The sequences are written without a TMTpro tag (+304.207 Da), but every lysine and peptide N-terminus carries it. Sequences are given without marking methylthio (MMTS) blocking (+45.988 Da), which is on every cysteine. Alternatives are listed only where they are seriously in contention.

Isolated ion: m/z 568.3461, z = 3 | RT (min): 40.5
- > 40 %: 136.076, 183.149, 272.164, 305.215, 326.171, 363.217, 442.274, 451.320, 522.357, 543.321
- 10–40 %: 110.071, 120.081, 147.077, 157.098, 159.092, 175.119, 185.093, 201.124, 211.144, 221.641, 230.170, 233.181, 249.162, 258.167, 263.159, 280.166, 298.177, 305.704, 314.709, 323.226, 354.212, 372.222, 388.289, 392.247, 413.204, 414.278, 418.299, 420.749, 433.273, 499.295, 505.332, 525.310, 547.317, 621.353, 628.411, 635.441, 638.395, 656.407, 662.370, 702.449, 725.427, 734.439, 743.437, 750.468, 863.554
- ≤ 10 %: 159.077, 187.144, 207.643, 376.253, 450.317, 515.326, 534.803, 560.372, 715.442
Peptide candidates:
  HTISPLDLAK (very high)
Mods: only the fixed ones
Error: -6.4 ppm
Bonds covered: 9 of 9
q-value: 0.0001
Protein: Poly(rC)-binding protein 1 (PCBP1, Q15365)
Position in protein: 228-237
Precursor neutral mass: 1702.016 Da
Specificity: one end was not made by the enzyme
Labelled peaks:
m/z 110.071: imm(H)
m/z 157.098: int. SP-CO
m/z 183.149: int. PL-CO
m/z 185.093: int. SP
m/z 201.124: int. IS
m/z 211.144: int. PL
m/z 221.641: b1++
m/z 263.159: b2-H2O++
m/z 272.164: b2++
m/z 280.166: int. ISP-H2O
m/z 298.177: int. ISP
m/z 305.215: tag ion
m/z 326.171: int. PLD
m/z 363.217: b4-H2O++
m/z 372.222: b4++
m/z 413.204: int. SPLD
m/z 414.278: a1
m/z 420.749: b5++
m/z 442.274: b1
m/z 451.320: y1
m/z 505.332: y2-NH3
m/z 515.326: a2
m/z 522.357: y2
m/z 525.310: b2-H2O
m/z 534.803: b7++
m/z 543.321: b2
m/z 628.411: a3
m/z 635.441: y3
m/z 638.395: b3-H2O
m/z 656.407: b3
m/z 715.442: a4
m/z 725.427: b4-H2O
m/z 743.437: b4
m/z 750.468: y4
m/z 863.554: y5

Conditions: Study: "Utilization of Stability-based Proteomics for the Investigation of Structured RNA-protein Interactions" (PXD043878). The sample originates from Homo sapiens. Experimental condition: strain: LNCaP; material: nuclear lysate. Cleaved with trypsin. MS2 spectra: HCD, acquired on Orbitrap Exploris 480.